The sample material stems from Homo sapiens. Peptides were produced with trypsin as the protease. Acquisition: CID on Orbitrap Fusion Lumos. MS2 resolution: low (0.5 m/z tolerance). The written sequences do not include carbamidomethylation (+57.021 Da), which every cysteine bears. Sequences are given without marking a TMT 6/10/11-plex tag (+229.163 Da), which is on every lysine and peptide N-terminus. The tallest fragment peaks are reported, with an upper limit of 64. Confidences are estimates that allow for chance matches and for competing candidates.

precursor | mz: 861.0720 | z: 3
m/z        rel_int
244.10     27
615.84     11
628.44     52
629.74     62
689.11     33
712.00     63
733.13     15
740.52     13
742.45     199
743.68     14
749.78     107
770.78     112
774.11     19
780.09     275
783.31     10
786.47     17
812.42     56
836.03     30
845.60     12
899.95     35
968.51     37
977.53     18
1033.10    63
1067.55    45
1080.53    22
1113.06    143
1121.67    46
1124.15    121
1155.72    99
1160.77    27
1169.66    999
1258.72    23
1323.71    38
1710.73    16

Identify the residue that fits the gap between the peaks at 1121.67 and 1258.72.
The step is 137.05; histidine (H) has residue mass 137.06 and matches it.

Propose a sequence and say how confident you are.
AIVDCGFEHPSEVQHECIPQ
Match confidence: high
Other possibilities: none

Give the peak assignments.
b(18)²⁺ 1169.66, b(18)³⁺ 780.09, b(17)³⁺ 742.45, b(17)²⁺ 1113.06, b(16)²⁺ 1033.10, b(4) 628.44, b(8) 1121.67, y(11) 1323.71, b(14)²⁺ 899.95, b(16)³⁺ 689.11, b(13)²⁺ 836.03, y(2) 244.10, b(18)-H2O²⁺ 1160.77, b(9) 1258.72, b(6) 845.60

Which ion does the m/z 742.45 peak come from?
m/z 742.45 is labelled b(17)³⁺, which refers to the first 17 residues (AIVDCGFEHPSEVQHEC), charge 3+.

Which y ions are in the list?
y2 and y11.

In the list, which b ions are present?
b4, b6, b8, b9, b13, b14, b16, b17 and b18.

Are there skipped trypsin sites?
No missed sites.